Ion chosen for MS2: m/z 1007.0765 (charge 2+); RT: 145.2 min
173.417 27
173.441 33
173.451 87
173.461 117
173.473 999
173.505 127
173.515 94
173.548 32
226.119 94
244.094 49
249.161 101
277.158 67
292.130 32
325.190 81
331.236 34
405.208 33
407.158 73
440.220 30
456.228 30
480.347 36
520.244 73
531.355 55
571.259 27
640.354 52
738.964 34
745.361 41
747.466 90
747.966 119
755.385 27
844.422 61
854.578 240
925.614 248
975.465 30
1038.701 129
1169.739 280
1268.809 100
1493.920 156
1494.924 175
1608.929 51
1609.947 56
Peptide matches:
#1 IYQDPQVMLAPLISIALK	99%
Mods: none
Molecular formula: C94H157N21O25S
Error: +0.2 ppm
Intensity explained: 58%
Bond coverage: 9 of 17
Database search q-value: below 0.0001
Precursor neutral mass: 2012.138 Da
Stretches of unproven order: I1-Y2, Q3-D4, P5-Q6, P11-I13, S14-I15, A16-K18
Peak identities:
m/z 226.119: int. PQ
m/z 244.094: int. QD
m/z 249.161: a2
m/z 277.158: b2
m/z 292.130: int. YQ
m/z 325.190: int. PQV
m/z 331.236: y3
m/z 407.158: int. YQD
m/z 440.220: int. DPQV
m/z 456.228: int. PQVM
m/z 520.244: b4
m/z 531.355: y5
m/z 640.354: int. PQVMLA
m/z 745.361: b6
m/z 747.466: y14²⁺
m/z 747.966: y14²⁺ isotope
m/z 844.422: b7
m/z 854.578: y8
m/z 925.614: y9
m/z 975.465: b8
m/z 1038.701: y10
m/z 1169.739: y11
m/z 1268.809: y12
m/z 1493.920: y14
m/z 1494.924: y14 isotope

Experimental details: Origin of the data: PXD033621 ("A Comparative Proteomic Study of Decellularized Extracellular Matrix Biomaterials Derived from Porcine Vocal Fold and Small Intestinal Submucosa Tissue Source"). The sample derives from Sus scrofa. Sample details: material: vocal fold; treatment: native (not decellularized). Proteins were proteolysed with trypsin. These spectra were measured on Orbitrap Fusion.